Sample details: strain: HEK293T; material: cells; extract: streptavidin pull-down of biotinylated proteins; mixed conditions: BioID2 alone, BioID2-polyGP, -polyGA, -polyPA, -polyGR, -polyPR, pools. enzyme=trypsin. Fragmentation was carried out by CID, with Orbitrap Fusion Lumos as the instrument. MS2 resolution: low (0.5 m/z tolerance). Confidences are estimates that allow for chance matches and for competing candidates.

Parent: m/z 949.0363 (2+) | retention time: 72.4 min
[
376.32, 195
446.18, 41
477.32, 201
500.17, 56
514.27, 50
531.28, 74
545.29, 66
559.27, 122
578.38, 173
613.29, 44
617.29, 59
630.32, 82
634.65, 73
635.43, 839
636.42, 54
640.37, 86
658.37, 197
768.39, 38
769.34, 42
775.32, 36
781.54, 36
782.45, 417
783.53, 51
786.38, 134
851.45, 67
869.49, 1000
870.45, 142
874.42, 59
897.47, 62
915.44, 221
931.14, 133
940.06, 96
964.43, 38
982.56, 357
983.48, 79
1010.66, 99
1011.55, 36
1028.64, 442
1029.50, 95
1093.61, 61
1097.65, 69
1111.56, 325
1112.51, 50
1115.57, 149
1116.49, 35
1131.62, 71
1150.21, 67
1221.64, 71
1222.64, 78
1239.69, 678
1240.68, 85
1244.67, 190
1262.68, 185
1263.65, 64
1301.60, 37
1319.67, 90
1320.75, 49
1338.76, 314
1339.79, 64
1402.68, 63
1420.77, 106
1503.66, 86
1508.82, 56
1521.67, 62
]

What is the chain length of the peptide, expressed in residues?
16 amino acid residues.

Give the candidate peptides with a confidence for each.
LGFAGLVQEISFGTTK(+229.16) (confidence 99%)

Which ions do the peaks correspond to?
376.32 -> y1, 477.32 -> y2, 578.38 -> y3, 635.43 -> y4, 782.45 -> y5, 869.49 -> y6, 982.56 -> y7, 1111.56 -> y8, 1239.69 -> y9, 1338.76 -> y10, 1508.82 -> y12, 446.18 -> b5, 559.27 -> b6, 658.37 -> b7, 786.38 -> b8, 915.44 -> b9, 1028.64 -> b10, 1115.57 -> b11, 1262.68 -> b12, 1319.67 -> b13, 1420.77 -> b14, 1521.67 -> b15, 617.29 -> y4-H2O, 851.45 -> y6-H2O, 1093.61 -> y8-H2O, 1221.64 -> y9-H2O, 1222.64 -> y9-NH3, 640.37 -> b7-H2O, 768.39 -> b8-H2O, 769.34 -> b8-NH3, 897.47 -> b9-H2O, 1010.66 -> b10-H2O, 1097.65 -> b11-H2O, 1244.67 -> b12-H2O, 1301.60 -> b13-H2O, 1402.68 -> b14-H2O, 531.28 -> a6, 630.32 -> a7, 940.06 -> p-H2O++, 636.42 -> y4 isotope, 783.53 -> y5 isotope, 870.45 -> y6 isotope, 983.48 -> y7 isotope, 1029.50 -> b10 isotope, 1112.51 -> y8 isotope, 1116.49 -> b11 isotope, 1240.68 -> y9 isotope, 1263.65 -> b12 isotope, 1339.79 -> y10 isotope

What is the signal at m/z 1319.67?
m/z 1319.67 represents b13, namely the first 13 residues (LGFAGLVQEISFG), charge 1+.

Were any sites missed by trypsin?
No, none.

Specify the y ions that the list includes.
y1, y2, y3, y4, y5, y6, y7, y8, y9, y10 and y12.